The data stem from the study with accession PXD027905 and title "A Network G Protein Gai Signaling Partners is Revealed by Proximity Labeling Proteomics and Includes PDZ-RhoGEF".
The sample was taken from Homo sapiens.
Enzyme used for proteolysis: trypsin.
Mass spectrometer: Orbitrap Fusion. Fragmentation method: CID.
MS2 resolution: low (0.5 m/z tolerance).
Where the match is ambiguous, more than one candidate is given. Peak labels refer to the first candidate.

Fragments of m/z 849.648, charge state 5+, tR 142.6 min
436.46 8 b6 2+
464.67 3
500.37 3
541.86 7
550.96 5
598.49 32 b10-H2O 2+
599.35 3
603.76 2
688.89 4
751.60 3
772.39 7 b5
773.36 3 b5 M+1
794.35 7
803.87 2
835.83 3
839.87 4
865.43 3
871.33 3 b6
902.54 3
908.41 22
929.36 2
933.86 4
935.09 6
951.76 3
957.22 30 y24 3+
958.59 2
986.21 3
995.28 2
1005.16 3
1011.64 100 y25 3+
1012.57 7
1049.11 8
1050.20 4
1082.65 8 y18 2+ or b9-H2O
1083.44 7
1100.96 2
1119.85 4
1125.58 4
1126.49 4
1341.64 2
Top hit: [+229.1629]-EGDQIVGATIYFDNLQSGEVTQLLNTMGHHTVGLK[+229.1629] 0.60
Neutral mass: 4243.204 Da